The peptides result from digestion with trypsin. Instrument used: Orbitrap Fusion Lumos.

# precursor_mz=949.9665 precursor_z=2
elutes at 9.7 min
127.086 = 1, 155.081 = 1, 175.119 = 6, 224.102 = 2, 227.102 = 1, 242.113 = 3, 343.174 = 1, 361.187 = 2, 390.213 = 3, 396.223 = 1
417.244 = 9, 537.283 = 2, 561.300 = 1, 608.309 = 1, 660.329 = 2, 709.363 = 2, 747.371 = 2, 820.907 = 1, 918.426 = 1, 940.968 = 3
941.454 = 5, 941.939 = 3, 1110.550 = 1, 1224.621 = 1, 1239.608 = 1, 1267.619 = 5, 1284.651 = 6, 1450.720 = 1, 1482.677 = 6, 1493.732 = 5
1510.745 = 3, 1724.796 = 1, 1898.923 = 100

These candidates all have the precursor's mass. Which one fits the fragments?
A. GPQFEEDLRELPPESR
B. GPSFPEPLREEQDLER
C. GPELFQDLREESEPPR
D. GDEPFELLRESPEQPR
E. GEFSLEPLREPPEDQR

B, i.e. GPSFPEPLREEQDLER. How many b and y ions does each candidate match? 3 for A, 11 for B, 3 for C, 2 for D and 2 for E.

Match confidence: near certain, 99%
Assignments:
  175.119 y_1
  417.244 y_3
  660.329 y_5
  1284.651 y_10
  1510.745 y_12
  155.081 b_2
  242.113 b_3
  1110.550 b_10
  1239.608 b_11
  1482.677 b_13
  1724.796 b_15
  1267.619 y_10-NH3
  1493.732 y_12-NH3
  224.102 b_3-H2O
  127.086 a_2
  941.454 precursor-NH3^2+
  1898.923 precursor